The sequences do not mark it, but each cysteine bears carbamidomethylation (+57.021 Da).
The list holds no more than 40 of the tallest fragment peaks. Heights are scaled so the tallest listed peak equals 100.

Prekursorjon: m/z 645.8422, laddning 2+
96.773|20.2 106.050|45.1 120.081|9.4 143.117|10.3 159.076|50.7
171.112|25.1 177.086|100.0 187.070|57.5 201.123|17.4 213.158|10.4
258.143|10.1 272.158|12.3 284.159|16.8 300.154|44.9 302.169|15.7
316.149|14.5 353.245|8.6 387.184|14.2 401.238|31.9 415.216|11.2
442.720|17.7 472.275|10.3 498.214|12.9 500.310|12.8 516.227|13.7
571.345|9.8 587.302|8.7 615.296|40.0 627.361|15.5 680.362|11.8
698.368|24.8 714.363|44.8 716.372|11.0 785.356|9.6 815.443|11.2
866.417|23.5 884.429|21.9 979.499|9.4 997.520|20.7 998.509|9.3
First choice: DAISEVVSTLVAS
Assignment confidence: 99%
Next best: none close
Modifications: none
Precursor error: -1.3 ppm
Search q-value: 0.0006
Specificity: one end was not made by the enzyme
Residues the ladder does not order: D1-A2, S8-V11
Ions assigned:
96.773|20.2[unassigned] 106.050|45.1[y1] 120.081|9.4[unassigned] 143.117|10.3[VA-CO internal] 159.076|50.7[a2]
171.112|25.1[VA internal] 177.086|100.0[y2] 187.070|57.5[b2] 201.123|17.4[IS internal] 213.158|10.4[LV internal]
258.143|10.1[y3-H2O] 272.158|12.3[a3] 284.159|16.8[STL-H2O internal] 300.154|44.9[b3] 302.169|15.7[STL internal]
316.149|14.5[SEV internal] 353.245|8.6[unassigned] 387.184|14.2[b4] 401.238|31.9[VSTL internal] 415.216|11.2[SEVV internal]
442.720|17.7[unassigned] 472.275|10.3[y5-H2O] 498.214|12.9[b5-H2O] 500.310|12.8[unassigned] 516.227|13.7[b5]
571.345|9.8[unassigned] 587.302|8.7[a6] 615.296|40.0[b6] 627.361|15.5[unassigned] 680.362|11.8[unassigned]
698.368|24.8[unassigned] 714.363|44.8[b7] 716.372|11.0[unassigned] 785.356|9.6[unassigned] 815.443|11.2[unassigned]
866.417|23.5[unassigned] 884.429|21.9[b9-H2O] 979.499|9.4[unassigned] 997.520|20.7[b10-H2O] 998.509|9.3[unassigned]

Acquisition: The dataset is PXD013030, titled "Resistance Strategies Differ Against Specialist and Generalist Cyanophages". Experimental condition: organism: Synechococcus; treatment: cyanophage infection. The proteins were cleaved with trypsin. The fragmentation method was HCD, and the measurements were made on Q Exactive.